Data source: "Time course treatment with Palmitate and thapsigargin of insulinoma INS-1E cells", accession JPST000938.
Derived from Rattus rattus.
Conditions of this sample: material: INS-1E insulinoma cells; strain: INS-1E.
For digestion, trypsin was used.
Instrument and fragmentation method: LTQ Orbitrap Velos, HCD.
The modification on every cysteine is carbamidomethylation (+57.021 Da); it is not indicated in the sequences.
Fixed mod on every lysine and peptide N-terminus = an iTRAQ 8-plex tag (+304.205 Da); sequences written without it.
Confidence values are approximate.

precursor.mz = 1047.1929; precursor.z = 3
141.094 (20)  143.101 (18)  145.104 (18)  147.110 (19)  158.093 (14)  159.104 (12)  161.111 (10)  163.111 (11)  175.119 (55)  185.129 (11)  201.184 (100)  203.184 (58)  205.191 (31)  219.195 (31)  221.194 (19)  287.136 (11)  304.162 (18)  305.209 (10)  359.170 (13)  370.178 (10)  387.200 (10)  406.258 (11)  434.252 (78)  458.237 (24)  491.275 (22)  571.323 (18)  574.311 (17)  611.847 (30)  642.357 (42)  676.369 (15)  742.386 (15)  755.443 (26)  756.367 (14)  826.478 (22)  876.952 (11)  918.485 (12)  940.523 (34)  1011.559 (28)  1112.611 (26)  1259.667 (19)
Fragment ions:
175.119	y1 +R
304.162	y2 +E
434.252	b1 +E
491.275	b2 +G
158.093	y1-17
287.136	y2-17
387.200	y3-64
458.237	y4-64
571.323	y5-64
642.357	y6-64
755.443	y7-64
826.478	y8-64
940.523	y9-64
1011.559	y10-64
1112.611	y11-64
1259.667	y12-64
574.311	b3-64
406.258	a1
305.209	tag ion
Peptide matches:
- EGM(+15.99)TKDECLQFTANALALAM(+15.99)ER (low, 60%)
Neutral mass: 3138.557 Da